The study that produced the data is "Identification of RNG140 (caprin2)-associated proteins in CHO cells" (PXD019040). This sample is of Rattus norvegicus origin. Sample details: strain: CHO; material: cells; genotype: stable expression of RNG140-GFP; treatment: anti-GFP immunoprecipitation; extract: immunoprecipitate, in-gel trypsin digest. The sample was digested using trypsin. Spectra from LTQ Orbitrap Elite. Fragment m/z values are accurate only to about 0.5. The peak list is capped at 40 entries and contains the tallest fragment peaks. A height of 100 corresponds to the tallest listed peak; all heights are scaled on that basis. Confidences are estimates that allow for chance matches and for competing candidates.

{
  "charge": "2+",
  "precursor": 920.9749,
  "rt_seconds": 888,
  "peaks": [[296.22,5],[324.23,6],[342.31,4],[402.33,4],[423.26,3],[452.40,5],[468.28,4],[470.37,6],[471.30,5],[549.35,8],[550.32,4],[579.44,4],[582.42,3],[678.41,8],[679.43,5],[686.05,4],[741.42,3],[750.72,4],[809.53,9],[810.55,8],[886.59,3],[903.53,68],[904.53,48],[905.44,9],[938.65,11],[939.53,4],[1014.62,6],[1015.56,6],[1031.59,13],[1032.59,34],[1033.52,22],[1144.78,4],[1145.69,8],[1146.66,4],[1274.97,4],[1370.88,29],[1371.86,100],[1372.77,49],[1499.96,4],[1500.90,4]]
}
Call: ELVQPEIQ[+0.9840]PQEFLNR
Probability: 75%
Other candidates: ELVQ[+0.9840]PEIQPQEFLNR, probability 20%
Protein match: Caprin family member 2 (Caprin2, A0ABK0M449)
Organism: Rattus norvegicus
Precursor neutral mass: 1839.935 Da
Explained peaks, taking the likeliest candidate: 324.23 b3-H2O, 342.31 b3, 402.33 y3, 470.37 b4, 549.35 y4 or b5-H2O, 678.41 y5 or b6-H2O, 741.42 y12-H2O^2, 750.72 y12^2, 809.53 b7, 886.59 y7-NH3, 903.53 y7, 904.53 y7 iso1, 938.65 b8, 939.53 b8 iso1, 1014.62 y8-H2O, 1032.59 y8, 1033.52 y8 iso1, 1371.86 y11, 1372.77 y11 iso1, 1499.96 y12, 1500.90 y12 iso1